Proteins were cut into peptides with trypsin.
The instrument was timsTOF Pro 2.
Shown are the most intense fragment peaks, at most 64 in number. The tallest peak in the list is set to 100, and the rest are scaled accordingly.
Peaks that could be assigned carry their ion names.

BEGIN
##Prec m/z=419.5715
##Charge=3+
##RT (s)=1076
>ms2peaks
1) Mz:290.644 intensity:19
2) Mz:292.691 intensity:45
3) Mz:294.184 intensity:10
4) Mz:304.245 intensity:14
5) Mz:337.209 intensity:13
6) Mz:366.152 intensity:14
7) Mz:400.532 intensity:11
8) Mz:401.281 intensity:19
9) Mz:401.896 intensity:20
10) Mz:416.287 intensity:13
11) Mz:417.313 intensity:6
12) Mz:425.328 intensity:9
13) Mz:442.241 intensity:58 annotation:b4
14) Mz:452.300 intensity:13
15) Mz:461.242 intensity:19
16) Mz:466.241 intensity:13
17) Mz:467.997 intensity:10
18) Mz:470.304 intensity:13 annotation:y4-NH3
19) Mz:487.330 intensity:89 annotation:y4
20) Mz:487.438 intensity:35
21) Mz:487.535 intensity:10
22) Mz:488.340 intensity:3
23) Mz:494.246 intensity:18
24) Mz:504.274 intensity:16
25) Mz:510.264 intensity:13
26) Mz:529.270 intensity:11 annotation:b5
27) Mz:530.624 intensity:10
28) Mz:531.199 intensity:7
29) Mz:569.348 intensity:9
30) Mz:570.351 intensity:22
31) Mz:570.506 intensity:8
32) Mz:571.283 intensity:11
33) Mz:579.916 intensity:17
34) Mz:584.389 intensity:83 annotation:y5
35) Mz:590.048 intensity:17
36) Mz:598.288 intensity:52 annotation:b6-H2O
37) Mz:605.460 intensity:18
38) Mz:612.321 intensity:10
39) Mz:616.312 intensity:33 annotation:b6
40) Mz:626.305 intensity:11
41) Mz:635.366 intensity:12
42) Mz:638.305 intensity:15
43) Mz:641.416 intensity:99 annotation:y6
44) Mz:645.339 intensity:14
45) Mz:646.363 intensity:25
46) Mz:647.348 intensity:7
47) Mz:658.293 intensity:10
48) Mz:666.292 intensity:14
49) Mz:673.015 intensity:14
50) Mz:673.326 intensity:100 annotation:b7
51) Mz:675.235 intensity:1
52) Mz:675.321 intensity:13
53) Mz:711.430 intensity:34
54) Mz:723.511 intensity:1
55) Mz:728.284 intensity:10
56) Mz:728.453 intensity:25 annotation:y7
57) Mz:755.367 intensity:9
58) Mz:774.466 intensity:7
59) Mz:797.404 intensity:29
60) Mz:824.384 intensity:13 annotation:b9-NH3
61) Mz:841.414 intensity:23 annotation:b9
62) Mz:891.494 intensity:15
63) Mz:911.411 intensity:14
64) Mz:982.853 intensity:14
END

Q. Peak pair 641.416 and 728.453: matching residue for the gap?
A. The step is 87.037; serine (S) has residue mass 87.032 and matches it.

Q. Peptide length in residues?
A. Number of residues: 12.

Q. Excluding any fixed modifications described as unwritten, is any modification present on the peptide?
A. No modifications to list.

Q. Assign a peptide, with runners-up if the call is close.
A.
1) RLGDSSGPALKR [confident, 99%]

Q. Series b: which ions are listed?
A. b4, b5, b6, b7 and b9.

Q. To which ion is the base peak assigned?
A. It is b7 at m/z 673.326: the first 7 residues (RLGDSSG), charge 1+.

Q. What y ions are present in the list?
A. y4, y5, y6 and y7.

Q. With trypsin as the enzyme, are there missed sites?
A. The sequence shows 2: after R1 and K11.